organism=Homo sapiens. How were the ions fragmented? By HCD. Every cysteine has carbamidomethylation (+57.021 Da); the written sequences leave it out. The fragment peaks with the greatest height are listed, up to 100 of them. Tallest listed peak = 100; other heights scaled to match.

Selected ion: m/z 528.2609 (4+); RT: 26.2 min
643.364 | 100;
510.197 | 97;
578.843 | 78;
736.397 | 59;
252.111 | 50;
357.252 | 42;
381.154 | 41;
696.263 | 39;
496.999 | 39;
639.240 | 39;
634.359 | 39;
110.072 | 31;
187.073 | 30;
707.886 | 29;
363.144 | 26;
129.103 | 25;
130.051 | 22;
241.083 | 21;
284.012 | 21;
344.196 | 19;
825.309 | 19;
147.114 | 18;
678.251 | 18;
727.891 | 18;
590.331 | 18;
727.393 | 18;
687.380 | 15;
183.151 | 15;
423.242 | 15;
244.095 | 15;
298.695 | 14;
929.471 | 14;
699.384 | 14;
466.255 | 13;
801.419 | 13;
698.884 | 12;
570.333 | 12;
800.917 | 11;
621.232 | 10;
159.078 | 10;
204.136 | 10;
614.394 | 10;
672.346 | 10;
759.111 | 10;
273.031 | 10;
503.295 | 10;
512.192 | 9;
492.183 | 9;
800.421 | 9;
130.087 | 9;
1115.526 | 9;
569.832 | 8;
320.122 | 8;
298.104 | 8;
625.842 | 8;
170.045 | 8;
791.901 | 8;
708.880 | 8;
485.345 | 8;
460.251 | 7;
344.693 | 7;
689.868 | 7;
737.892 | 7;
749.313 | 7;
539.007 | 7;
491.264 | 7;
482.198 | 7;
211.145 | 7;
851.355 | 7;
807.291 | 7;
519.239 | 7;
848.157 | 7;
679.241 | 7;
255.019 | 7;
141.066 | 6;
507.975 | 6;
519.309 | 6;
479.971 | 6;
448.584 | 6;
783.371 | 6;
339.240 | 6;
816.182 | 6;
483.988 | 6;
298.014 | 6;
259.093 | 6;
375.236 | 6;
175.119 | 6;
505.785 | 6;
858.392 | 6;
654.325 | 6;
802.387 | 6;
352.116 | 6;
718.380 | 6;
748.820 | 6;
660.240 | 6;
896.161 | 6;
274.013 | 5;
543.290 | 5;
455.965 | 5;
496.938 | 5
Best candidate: HNEEEGEETGLRDEKPIK, confident, 99%
Modifications: none | Backbone bonds with an ion: 11 of 17 | Species: Homo sapiens | Observed mass: 2109.014 Da | Residues the ladder does not order: H1-N2, T9-D13, P16-I17
Fragment matches: [(110.072, "imm. H"), (129.103, "y1-H2O"), (130.087, "y1-NH3"), (141.066, "TG-H2O internal"), (147.114, "y1"), (159.078, "TG internal"), (183.151, "PI-CO internal"), (187.073, "EG internal"), (211.145, "PI internal"), (241.083, "EE-H2O internal"), (244.095, "NE internal"), (252.111, "b2"), (259.093, "EE internal"), (298.695, "y5-H2O²⁺"), (320.122, "b5²⁺"), (339.240, "y3-H2O"), (357.252, "y3"), (363.144, "b3-H2O"), (381.154, "b3"), (485.345, "y4"), (491.264, "y13³⁺"), (492.183, "b4-H2O"), (510.197, "b4"), (519.309, "y9-H2O²⁺"), (569.832, "y10-H2O²⁺"), (570.333, "y10-NH3²⁺"), (578.843, "y10²⁺"), (614.394, "y5"), (621.232, "b5-H2O"), (634.359, "y11-H2O²⁺"), (639.240, "b5"), (643.364, "y11²⁺"), (678.251, "b6-H2O"), (679.241, "b6-NH3"), (696.263, "b6"), (698.884, "y12-H2O²⁺"), (699.384, "y12-H2O²⁺ iso1"), (707.886, "y12²⁺"), (727.393, "y13-H2O²⁺"), (727.891, "y13-H2O²⁺ iso1"), (736.397, "y13²⁺"), (748.820, "b13²⁺"), (800.917, "y14²⁺"), (801.419, "y14²⁺ iso1"), (807.291, "b7-H2O"), (825.309, "b7")]